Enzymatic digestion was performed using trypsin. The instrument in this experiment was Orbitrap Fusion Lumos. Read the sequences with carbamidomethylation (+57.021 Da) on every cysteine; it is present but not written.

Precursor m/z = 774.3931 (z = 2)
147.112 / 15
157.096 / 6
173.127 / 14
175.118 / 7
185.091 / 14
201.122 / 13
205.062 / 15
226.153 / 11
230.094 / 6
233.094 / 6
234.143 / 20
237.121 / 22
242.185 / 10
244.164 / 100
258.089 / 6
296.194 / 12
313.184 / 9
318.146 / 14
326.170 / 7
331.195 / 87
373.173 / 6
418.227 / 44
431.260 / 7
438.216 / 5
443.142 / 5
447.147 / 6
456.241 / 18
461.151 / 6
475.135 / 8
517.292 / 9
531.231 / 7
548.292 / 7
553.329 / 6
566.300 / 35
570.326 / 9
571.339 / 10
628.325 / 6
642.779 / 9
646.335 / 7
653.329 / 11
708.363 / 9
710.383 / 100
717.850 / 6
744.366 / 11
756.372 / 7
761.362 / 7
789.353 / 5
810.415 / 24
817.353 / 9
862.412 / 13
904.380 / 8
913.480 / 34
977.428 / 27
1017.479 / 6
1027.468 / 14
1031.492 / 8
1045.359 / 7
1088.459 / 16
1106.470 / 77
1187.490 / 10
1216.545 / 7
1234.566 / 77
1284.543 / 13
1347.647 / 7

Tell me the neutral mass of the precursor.
1546.772 Da = 2 × (m/z − 1.00728).

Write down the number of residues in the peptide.
Number of residues: 14.

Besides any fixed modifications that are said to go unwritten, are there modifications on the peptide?
No modifications to list.

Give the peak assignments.
ion	m/z
y1	147.112
y2	234.143
y3	331.195
y4	418.227
y5	517.292
y6	646.335
y7	761.362
y8	862.412
y9	977.428
y10	1106.470
y11	1234.566
y12	1347.647
y13++	717.850
b2	201.122
b5	571.339
b9	1031.492
y3-H2O	313.184
y6-H2O	628.325
y10-H2O	1088.459
y11-H2O	1216.545
b3-H2O	296.194
b5-H2O	553.329
a2	173.127
internal SP-CO	157.096
internal SP	185.091
internal LK	242.185
internal EDTD	461.151

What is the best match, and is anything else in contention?
#1 LSLKEDTDEVSPSK, very high
Probably mixed in: TYPCGCPFPGQHK (2+, m/z 774.84): y5 566.300, y7 810.415, y9 1027.468, y11 1284.543